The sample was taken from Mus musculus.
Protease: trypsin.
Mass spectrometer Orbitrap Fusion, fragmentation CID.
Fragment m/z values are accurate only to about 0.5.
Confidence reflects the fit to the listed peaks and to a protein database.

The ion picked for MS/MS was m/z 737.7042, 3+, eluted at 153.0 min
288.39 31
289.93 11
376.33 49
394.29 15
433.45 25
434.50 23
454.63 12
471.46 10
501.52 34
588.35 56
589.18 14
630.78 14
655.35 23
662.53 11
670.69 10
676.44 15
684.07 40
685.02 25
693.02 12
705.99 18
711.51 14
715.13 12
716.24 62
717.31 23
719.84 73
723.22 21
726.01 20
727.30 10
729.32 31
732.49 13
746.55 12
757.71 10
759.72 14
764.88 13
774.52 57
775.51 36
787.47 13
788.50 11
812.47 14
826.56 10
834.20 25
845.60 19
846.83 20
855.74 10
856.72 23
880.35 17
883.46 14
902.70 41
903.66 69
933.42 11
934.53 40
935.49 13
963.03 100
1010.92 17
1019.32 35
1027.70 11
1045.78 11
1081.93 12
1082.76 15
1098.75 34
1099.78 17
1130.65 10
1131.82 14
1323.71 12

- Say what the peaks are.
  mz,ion
288.39,y2
501.52,y4
588.35,y5
589.18,y5 isotope
655.35,b9++
684.07,b10++
716.24,b5
717.31,b5 isotope
719.84,b11++
774.52,y6
775.51,y6 isotope
787.47,b6
812.47,b12++
845.60,y7
902.70,y8
1019.32,b16++
1130.65,y9

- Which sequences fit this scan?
  (tmt)-DEGANAFFK(succ)GAWSNVLR (90%)

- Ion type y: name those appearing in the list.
  y2, y4, y5, y6, y7, y8 and y9.

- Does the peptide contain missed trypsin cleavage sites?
  None were missed.

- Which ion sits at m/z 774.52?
  m/z 774.52 is labelled y6, which refers to the last 6 residues (WSNVLR), charge 1+.

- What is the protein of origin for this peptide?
  ADP/ATP translocase 1 (Slc25a4, P48962), residues 264 to 280.